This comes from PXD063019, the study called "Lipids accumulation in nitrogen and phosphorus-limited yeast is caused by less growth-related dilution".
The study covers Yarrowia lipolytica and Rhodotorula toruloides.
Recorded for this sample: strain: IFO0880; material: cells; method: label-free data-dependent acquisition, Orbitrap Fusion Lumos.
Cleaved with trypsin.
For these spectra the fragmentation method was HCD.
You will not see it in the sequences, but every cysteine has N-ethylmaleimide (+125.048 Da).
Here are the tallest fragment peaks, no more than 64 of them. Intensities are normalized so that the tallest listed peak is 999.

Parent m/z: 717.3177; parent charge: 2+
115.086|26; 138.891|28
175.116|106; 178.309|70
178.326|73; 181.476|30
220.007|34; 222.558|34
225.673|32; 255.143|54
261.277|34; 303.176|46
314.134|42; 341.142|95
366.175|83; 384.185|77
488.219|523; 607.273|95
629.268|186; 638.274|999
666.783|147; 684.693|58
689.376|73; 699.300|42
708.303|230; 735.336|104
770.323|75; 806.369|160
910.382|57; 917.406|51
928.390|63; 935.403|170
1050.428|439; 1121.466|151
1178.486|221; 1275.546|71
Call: TGPGADEAQTW(ox)ER (0.75)
Fragment annotation: y11++ (638.27), y3-H2O (488.22), y8 (1050.43), prec-H2O++ (708.30), y10 (1178.49), y11-H2O++ (629.27), y7 (935.40), y6 (806.37), y9 (1121.47), y12++ (666.78), y1 (175.12), y5 (735.34), y4 (607.27), int. PGAD (341.14), b5-H2O (366.18), b5 (384.19), y11 (1275.55), b10 (928.39), b10-H2O (910.38), y7-H2O (917.41)